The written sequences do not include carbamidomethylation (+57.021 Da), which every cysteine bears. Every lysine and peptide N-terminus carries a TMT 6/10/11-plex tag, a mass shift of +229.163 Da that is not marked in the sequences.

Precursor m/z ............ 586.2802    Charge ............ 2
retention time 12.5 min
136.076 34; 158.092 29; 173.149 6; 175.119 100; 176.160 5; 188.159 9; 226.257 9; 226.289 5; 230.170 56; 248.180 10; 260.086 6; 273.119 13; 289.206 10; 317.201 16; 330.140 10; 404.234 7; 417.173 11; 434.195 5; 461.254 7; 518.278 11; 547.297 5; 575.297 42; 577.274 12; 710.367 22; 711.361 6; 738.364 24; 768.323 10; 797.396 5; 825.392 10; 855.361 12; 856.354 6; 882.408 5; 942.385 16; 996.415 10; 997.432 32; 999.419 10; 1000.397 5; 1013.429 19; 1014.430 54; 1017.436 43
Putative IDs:
#1 SSGGGYSGDR, probability 99%
Theoretical neutral mass: 1170.5468 Da | Precursor error: -0.8 ppm | Explained intensity: 69% | Observed mass: 1170.546 Da | Residues the ladder does not order: none
What each peak is: 136.076: Y immonium | 158.092: y1-NH3 | 175.119: y1 | 230.170: whole tag | 260.086: internal-SGD | 273.119: y2-NH3 | 289.206: a1 | 317.201: b1 | 330.140: y3-NH3 | 404.234: b2 | 417.173: y4-NH3 | 434.195: y4 | 461.254: b3 | 518.278: b4 | 575.297: b5 | 577.274: precursor-H2O++ | 710.367: a6 | 738.364: b6 | 768.323: y8 | 797.396: a7 | 825.392: b7 | 855.361: y9 | 882.408: b8 | 997.432: b9

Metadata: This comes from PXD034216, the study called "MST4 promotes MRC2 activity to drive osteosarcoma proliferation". Derived from Homo sapiens. Sample details: strain: SaOS-2; material: osteosarcoma cells; tmt mix: MST4 overexpression and empty vector control, three replicates each. The enzyme used for digestion was trypsin. Acquired on Orbitrap Fusion with HCD.